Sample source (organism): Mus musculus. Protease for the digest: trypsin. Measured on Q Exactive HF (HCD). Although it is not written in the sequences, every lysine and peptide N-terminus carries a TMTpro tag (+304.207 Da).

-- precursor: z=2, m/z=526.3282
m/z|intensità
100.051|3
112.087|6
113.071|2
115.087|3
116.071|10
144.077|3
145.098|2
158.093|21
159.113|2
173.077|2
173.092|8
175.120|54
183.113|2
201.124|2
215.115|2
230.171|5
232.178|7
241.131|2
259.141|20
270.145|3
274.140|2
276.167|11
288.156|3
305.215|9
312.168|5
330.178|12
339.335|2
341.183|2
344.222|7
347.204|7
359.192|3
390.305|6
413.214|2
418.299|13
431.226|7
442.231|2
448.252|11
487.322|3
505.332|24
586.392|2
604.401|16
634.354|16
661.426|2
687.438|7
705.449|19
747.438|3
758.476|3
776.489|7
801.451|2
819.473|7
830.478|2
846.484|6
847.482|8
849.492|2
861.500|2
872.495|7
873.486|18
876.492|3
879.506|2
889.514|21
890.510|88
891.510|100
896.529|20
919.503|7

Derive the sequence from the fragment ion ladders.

Charge 2+ and m/z 526.3282 put the neutral mass of the precursor at 1050.642 Da.

With water plus a proton (19.018) as the starting point, the y ladder from the C-terminus reads:
y1 175.120: +156.102 = R
y2 276.167: +101.047 = T
y3 347.204: +71.037 = A
y4 448.252: +101.048 = T
y6 634.354: +186.102 = a gap that may be S + V (this step gives no order)
From the last y ion to the whole peptide (MH+): 417.30 = L/I with the terminal +304.21

b ions in order from the N-terminus, measured from a proton (1.007):
b1 418.299: +417.292 = L/I with the terminal +304.21
b2 505.332: +87.033 = S
b3 604.401: +99.069 = V
b4 705.449: +101.048 = T
b5 776.489: +71.040 = A
Remainder from the last b ion to MH+ minus water: 257.15 = a gap that may be R + T (this step gives no order)

Matched to LSVTATR, 1050.636 Da calc. The ladders do not distinguish L from I.

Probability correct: 99%
Ions assigned:
112.087	imm(R-NH3)
158.093	y1-NH3
175.120	y1
259.141	y2-NH3
270.145	int. SVT-H2O
274.140	int. TAT
276.167	y2
288.156	int. SVT
305.215	cleaved tag
330.178	y3-NH3
347.204	y3
359.192	int. SVTA
390.305	a1
418.299	b1
431.226	y4-NH3
448.252	y4
487.322	b2-H2O
505.332	b2
586.392	b3-H2O
604.401	b3
634.354	y6
687.438	b4-H2O
705.449	b4
758.476	b5-H2O
776.489	b5